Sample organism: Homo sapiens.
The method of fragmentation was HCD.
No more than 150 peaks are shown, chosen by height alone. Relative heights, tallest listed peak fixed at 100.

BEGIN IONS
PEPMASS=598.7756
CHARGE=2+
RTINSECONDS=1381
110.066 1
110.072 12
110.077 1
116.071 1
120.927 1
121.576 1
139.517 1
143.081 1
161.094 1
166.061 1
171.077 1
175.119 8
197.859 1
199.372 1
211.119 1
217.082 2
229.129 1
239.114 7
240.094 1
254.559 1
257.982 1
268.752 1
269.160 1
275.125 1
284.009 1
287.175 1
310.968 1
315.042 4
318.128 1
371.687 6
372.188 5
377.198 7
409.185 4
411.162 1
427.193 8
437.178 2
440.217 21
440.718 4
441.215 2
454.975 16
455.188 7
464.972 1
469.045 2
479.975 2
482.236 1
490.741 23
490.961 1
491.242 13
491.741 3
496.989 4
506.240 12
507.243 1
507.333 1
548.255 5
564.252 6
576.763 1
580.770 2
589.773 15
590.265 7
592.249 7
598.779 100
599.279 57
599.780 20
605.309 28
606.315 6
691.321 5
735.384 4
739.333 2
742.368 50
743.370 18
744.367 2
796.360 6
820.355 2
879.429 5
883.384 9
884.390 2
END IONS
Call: TDTHHVEMAR (0.99)
Mods: none
Theoretical neutral mass: 1195.5404 Da
Share of listed intensity explained: 85%
Bonds covered: 8 of 9
Source protein: Branched-chain alpha-ketoacid dehydrogenase kinase (BCKDK, O14874)
Location: 35-44
Taxon: Homo sapiens
Order not fixed by the main ion series: M8-A9
Identified fragments: 175.12 y1; 377.20 y3; 506.24 y4; 605.31 y5; 742.37 y6; 371.69 y6(2+); 879.43 y7; 440.22 y7(2+); 490.74 y8(2+); 548.26 y9(2+); 217.08 b2; 318.13 b3; 455.19 b4; 592.25 b5; 691.32 b6; 820.36 b7; 229.13 y2-NH3; 437.18 b4-H2O; 427.19 a4; 564.25 a5; 589.77 parent-H2O(2+); 590.27 parent-NH3(2+); 598.78 parent(2+); 211.12 int TH-CO; 239.11 int TH; 275.13 int HH; 110.07 immonium H; 372.19 y6(2+) iso1; 440.72 y7(2+) iso1; 491.24 y8(2+) iso1; 491.74 y8(2+) iso2; 507.24 y4 iso1; 599.28 parent(2+) iso1; 599.78 parent(2+) iso2; 606.32 y5 iso1; 743.37 y6 iso1; 744.37 y6 iso2